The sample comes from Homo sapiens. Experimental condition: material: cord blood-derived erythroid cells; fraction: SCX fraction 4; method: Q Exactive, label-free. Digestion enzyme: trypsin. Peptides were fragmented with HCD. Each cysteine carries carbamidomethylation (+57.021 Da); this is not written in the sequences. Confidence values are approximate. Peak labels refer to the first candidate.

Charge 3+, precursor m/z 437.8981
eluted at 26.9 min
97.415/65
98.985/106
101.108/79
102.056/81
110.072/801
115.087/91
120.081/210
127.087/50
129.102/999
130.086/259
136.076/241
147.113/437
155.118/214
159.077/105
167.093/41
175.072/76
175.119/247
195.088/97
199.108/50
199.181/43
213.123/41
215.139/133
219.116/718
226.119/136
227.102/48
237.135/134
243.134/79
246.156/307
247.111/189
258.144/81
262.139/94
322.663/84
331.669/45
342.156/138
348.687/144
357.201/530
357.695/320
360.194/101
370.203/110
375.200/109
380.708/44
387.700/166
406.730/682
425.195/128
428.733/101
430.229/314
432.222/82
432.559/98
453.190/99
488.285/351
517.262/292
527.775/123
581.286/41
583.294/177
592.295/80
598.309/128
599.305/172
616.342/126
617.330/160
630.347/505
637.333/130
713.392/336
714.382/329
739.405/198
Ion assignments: 175.119 -> y1 | 246.156 -> y2 | 375.200 -> y3 | 488.285 -> y4 | 616.342 -> y5 | 713.392 -> y6 | 357.201 -> y6(2+) | 527.775 -> y9(2+) | 592.295 -> y10(2+) | 258.144 -> b2 | 348.687 -> y6-NH3(2+) | 583.294 -> y10-H2O(2+) | 581.286 -> b5-H2O | 101.108 -> a1 | 432.222 -> precursor-NH3(3+) | 342.156 -> internal FGH | 102.056 -> E immonium | 110.072 -> H immonium | 120.081 -> F immonium | 432.559 -> precursor-NH3(3+) M+1
Suggested sequence: KQ(+0.98)FGHPQIEAR (confident, 98%)
Formula: C58H90N18O17
Theoretical neutral mass: 1310.6731 Da
Mass error: -0.5 ppm
Backbone bonds with an ion: 8 of 10
Taxon: Homo sapiens
Residues whose order the peaks leave open: F3-H5